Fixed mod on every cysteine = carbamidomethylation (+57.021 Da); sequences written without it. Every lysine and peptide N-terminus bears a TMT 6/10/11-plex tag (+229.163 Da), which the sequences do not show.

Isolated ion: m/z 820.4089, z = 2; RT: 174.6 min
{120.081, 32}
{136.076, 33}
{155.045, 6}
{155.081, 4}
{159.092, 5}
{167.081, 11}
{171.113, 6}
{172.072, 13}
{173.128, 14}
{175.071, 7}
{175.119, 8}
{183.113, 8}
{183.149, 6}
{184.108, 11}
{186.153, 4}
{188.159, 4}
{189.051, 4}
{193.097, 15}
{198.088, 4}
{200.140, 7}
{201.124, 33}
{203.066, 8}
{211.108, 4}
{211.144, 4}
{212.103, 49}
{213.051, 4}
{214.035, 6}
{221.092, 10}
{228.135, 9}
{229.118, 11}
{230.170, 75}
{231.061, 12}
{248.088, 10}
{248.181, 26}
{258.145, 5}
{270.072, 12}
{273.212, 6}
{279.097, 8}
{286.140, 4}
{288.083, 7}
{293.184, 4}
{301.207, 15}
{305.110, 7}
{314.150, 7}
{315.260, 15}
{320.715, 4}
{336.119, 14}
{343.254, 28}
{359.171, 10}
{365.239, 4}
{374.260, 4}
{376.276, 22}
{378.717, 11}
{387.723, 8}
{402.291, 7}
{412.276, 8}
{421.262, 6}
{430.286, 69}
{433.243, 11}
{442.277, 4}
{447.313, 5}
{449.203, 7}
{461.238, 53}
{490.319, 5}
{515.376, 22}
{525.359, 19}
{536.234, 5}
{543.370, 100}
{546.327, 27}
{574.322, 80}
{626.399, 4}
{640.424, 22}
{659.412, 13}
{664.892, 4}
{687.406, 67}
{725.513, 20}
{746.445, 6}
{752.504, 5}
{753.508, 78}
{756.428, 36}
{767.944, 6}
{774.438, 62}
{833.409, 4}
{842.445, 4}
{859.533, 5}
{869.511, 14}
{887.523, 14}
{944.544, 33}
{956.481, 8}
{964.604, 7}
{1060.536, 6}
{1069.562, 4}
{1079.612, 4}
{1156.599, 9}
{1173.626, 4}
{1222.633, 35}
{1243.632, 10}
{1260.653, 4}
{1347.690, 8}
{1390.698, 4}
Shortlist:
- ACLISLGYDIGND - 0.90
Bonds covered: 10 of 12
From protein: Alpha-actinin-1 (ACTN1, P12814)
Residues: 773-785
Taxon: Homo sapiens
Residues the ladder does not order: Y8-D9, N12-D13
Fragment assignments: [(136.076, "imm Y"), (230.170, "intact tag"), (231.061, "y2-NH3"), (248.088, "y2"), (258.145, "internal SLG"), (273.212, "a1"), (286.140, "internal DIG"), (288.083, "y3-NH3"), (301.207, "b1"), (305.110, "y3"), (336.119, "internal GYD"), (433.243, "a2"), (449.203, "internal LGYD"), (461.238, "b2"), (546.327, "a3"), (574.322, "b3"), (659.412, "a4"), (687.406, "b4"), (746.445, "a5"), (756.428, "b5-H2O"), (774.438, "b5"), (859.533, "a6"), (869.511, "b6-H2O"), (887.523, "b6"), (944.544, "b7"), (1222.633, "b9")]

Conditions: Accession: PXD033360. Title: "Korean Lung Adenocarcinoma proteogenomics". Organism of origin: Homo sapiens. Sample conditions: material: lung tissue; clinical group: never-smoker lung adenocarcinoma without EGFR or ALK alteration; extract: tryptic peptides, high-pH reversed-phase fraction, global proteome; fraction: 1. The proteins underwent trypsin digestion. Tandem mass spectra were obtained on Q Exactive by means of HCD fragmentation.